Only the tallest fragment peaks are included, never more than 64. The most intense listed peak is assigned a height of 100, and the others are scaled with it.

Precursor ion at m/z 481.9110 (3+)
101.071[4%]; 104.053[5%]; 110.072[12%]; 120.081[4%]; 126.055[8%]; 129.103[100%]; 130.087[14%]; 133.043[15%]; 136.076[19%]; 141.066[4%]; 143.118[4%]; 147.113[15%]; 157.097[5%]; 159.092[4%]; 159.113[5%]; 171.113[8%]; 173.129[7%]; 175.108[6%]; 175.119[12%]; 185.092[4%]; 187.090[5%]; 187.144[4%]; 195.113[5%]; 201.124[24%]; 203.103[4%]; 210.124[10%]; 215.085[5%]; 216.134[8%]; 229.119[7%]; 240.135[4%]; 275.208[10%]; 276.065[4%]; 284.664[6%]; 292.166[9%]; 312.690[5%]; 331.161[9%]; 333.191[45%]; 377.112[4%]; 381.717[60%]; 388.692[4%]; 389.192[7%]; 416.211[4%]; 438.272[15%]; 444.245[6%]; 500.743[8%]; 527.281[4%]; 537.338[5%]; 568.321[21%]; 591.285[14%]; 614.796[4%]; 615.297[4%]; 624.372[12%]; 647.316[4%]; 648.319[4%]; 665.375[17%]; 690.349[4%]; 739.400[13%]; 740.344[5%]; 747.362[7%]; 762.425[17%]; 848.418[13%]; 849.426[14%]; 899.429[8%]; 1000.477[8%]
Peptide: SKDITC[Carbamidomethyl]DSVYKK (confidence 0.99)
Modifications: carbamidomethylation on C6
Error: +2.5 ppm
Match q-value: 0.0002
Order not shown by the fragments: S1-K2
Fragment ions:
m/z 129.103: y1-H2O
m/z 136.076: immonium Y
m/z 147.113: y1
m/z 438.272: y3
m/z 133.043: immonium C(cam)
m/z 130.087: y1-NH3
m/z 739.400: y6
m/z 624.372: y5
m/z 275.208: y2
m/z 331.161: b3
m/z 899.429: y7
m/z 500.743: y8++
m/z 216.134: b2
m/z 1000.477: y8
m/z 444.245: b4
m/z 537.338: y4
m/z 312.690: y5++
m/z 615.297: y10++ 13C
m/z 527.281: b5-H2O
m/z 614.796: y10++
m/z 377.112: int(TC[Carbamidomethyl]D)

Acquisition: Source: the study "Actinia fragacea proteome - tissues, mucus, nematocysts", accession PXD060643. The sample was obtained from Actinia fragacea. Sample conditions: extract: SDT buffer protein extract, trypsin digest. Protein digestion was performed with trypsin. Measured on Q Exactive HF (HCD).